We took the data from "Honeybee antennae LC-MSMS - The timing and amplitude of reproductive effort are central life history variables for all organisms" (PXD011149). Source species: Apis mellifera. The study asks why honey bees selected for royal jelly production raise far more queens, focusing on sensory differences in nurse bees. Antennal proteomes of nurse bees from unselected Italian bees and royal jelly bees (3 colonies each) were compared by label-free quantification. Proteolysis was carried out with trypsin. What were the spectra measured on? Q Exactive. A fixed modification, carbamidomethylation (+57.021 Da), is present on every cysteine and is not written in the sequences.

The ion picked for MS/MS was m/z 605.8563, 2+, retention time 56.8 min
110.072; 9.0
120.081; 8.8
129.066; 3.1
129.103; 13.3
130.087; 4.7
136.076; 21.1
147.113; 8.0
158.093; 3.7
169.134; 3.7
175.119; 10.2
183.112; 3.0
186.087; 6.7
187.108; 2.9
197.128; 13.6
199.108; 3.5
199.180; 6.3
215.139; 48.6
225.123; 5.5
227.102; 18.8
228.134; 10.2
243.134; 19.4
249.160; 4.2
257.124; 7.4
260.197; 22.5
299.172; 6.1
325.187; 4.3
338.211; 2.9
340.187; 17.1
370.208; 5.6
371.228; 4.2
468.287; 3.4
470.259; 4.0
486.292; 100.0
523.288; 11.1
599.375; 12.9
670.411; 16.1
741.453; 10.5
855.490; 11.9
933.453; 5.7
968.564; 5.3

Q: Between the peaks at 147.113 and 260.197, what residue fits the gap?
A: The gap is 113.084, which matches leucine or isoleucine (L/I), residue mass 113.084.

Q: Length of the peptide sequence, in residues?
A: The peptide is 11 residues long.

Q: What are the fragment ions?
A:
mz,ion
129.103,y1-H2O
130.087,y1-NH3
147.113,y1
158.093,NA-CO internal
186.087,NA internal
199.108,PE-CO internal
215.139,a2
225.123,b2-H2O
227.102,PE internal
228.134,LN internal
243.134,b2
257.124,NAA internal
260.197,y2
299.172,LNA internal
338.211,b3-H2O
340.187,IPE internal
370.208,LNAA internal
371.228,y7^2
470.259,b4
486.292,y4
523.288,b5-H2O
599.375,y5
670.411,y6
741.453,y7
855.490,y8

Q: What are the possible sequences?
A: ELLNAAIPELK
Confidence: 99%

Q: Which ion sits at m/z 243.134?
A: m/z 243.134 = b2; the first 2 residues (EL), charge 1+.

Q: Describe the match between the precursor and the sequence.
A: The expected m/z is 605.8557, making the error +1.0 ppm.

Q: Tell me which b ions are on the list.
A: b2 and b4.